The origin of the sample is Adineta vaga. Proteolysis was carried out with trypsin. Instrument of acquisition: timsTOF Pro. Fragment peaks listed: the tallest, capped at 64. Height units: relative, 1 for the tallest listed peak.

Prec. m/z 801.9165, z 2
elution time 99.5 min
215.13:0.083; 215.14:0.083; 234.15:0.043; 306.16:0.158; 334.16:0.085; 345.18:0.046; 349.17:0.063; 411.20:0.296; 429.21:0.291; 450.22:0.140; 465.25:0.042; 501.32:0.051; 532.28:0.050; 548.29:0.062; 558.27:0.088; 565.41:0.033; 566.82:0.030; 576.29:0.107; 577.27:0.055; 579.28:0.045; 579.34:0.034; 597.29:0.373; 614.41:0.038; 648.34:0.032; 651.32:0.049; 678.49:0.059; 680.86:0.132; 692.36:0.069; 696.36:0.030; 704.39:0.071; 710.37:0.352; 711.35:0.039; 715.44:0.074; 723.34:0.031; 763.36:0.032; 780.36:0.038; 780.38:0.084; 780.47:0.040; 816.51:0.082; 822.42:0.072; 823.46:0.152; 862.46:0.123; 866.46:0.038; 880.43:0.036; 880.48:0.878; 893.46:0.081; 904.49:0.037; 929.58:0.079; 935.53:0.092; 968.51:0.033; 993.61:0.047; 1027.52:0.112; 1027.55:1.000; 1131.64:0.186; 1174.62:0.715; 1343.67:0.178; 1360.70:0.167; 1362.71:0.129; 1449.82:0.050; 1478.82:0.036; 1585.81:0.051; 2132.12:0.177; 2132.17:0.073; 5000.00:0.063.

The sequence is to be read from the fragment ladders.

Given a precursor m/z of 801.9165 and a charge of 2+, the neutral mass equals 1601.818 Da.

Reading the y ions from the C-terminus, with water plus a proton (19.018) as the start:
y2 234.15: +215.13 = a mass that would fit K + S
y3 349.17: +115.02 = D
y4 450.22: +101.05 = T
y5 597.29: +147.07 = F
y6 710.37: +113.08 = L/I
y7 823.46: +113.09 = L/I
y8 880.48: +57.02 = G
y9 1027.55: +147.07 = F
y10 1174.62: +147.07 = F
y11 1360.70: +186.08 = W
The last y ion falls 242.13 short of MH+, which corresponds to a mass that would fit E + L/I, or K + N

b series, N-terminal end first, starting from the mass of a proton (1.007):
b ion 429.21: +428.20 = an unresolved gap
b ion 723.34: +294.13 = possibly F + F
b ion 893.46: +170.12 = a mass that would fit A + V, or G + L/I

The steps fix <gap 242.13>WFFGLLFTD<gap 215.13>, where a mass stands for residues that they leave open. I and L are not distinguished.

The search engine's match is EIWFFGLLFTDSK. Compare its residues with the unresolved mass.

242.13 = EI (calculated 242.127)
215.13 = SK (calculated 215.127)
Calculated mass 1601.813 Da; observed 1601.818 Da.

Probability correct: 99%
Interpreted peaks: a2 (215.14), y2 (234.15), internal WF-CO (306.16), internal WF (334.16), y3 (349.17), b3-H2O (411.20), b3 (429.21), y4 (450.22), internal FFGL (465.25), b4-H2O (558.27), y5-H2O (579.28), y5 (597.29), y11(2+) (680.86), y6-H2O (692.36), y6 (710.37), b5 (723.34), b6 (780.38), y7 (823.46), y8-H2O (862.46), y8 (880.48), b7 (893.46), y9 (1027.55), y10 (1174.62), y11-NH3 (1343.67), y11 (1360.70)